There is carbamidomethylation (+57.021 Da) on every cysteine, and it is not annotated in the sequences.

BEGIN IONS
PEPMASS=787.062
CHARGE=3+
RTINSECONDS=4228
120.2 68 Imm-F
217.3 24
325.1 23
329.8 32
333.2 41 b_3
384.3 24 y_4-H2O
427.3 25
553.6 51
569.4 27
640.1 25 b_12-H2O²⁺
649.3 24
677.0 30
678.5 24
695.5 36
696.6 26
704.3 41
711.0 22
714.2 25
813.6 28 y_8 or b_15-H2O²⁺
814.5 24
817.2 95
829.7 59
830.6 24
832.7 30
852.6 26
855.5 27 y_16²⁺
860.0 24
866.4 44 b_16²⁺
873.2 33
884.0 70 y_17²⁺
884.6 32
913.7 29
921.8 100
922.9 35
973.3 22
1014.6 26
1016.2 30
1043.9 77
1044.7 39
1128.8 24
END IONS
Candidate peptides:
#1 NAFLM[+15.9949]GCAGAWTLHPSQVALAK, 90%
Mods: oxidation on M5; Share of listed intensity explained: 22%; Cleavages seen: 4 of 21; Order taken from the database: N1-F3, L4-M5, C7-S16, Q17-K22

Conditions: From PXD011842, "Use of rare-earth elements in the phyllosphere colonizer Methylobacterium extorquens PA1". Sample species: Methylorubrum extorquens PA1. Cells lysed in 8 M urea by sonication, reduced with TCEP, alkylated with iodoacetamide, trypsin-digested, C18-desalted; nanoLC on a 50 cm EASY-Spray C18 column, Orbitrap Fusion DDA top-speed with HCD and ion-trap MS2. Sample details: strain: PA1; material: bacterial cells. The digest was prepared with trypsin. MS instrument: Orbitrap Fusion | fragmentation: HCD. Fragment m/z values are accurate only to about 0.5.